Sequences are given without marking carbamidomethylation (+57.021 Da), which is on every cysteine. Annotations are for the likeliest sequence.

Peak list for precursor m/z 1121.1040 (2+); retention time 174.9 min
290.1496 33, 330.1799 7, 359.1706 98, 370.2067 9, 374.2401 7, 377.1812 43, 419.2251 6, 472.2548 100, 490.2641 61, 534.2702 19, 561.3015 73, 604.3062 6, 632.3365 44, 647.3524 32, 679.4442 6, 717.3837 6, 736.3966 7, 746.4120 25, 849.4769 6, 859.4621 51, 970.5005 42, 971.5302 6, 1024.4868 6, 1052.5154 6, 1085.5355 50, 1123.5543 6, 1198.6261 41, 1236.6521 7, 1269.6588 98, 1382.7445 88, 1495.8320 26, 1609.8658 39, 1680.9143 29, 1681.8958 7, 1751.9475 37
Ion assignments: y4 (374.24), y5 (534.27), y6 (647.35), y7 (746.41), y9 (970.50), y10 (1085.54), y11 (1198.63), y12 (1269.66), y13 (1382.74), y14 (1495.83), y15 (1609.87), y16 (1680.91), y17 (1751.95), b2 (290.15), b3 (377.18), b4 (490.26), b5 (561.30), b6 (632.34), b8 (859.46), b3-H2O (359.17), b4-H2O (472.25), internal LAAN (370.21), internal FSLA (419.23)
Interpretation: (carb)-VFSLAANLIAIDSHVLCGAVK - highly likely, 90%
Modified residues: carbamylation on the N-terminus
Monoisotopic mass: 2240.1987 Da
Precursor error: -2.4 ppm
Intensity explained: 93%
Bond coverage: 15 of 20

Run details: Enzymatic digestion was performed using trypsin. The data come from Q Exactive Plus.